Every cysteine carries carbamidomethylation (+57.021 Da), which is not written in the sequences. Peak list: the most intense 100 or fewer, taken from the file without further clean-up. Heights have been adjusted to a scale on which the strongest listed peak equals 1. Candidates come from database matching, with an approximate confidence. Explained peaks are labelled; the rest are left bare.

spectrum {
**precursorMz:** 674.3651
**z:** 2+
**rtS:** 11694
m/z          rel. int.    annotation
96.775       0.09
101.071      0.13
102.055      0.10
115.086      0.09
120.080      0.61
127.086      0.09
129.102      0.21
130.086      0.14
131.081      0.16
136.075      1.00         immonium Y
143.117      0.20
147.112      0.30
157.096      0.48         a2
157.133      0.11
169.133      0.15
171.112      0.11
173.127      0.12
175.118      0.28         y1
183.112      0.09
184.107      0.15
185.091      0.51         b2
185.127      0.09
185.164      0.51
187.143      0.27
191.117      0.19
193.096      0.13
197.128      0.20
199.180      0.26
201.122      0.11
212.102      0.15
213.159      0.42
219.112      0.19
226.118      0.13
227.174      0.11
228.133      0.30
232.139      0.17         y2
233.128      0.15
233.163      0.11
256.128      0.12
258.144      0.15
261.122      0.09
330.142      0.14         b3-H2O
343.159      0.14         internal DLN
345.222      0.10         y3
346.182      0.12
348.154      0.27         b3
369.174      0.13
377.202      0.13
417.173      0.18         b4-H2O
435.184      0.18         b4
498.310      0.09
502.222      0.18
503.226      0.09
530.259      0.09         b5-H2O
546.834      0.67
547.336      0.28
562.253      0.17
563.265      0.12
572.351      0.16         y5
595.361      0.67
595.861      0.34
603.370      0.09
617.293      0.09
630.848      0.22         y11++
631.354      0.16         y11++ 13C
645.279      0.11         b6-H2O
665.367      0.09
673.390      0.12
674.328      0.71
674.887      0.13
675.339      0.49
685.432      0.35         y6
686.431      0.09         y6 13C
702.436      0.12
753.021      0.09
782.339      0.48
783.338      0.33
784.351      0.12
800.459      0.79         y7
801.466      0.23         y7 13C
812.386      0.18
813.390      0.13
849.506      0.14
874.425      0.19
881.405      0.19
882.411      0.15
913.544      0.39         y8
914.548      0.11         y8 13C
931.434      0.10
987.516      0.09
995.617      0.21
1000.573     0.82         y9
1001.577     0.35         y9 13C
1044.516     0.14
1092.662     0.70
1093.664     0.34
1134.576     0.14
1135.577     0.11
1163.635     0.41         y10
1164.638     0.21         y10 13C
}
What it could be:
* SPYSIDLNLLGR	very high, 99%
PTMs: none; Chemical formula: C60H98N16O19; Mass error: -2.8 ppm; Backbone bonds with an ion: 10 of 11; Order not shown by the fragments: N8-L9

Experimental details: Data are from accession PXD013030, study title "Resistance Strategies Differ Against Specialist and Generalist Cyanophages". Recorded for this sample: organism: Synechococcus; treatment: cyanophage infection. Peptides were produced with trypsin as the protease. The fragmentation method was HCD, and the measurements were made on Q Exactive.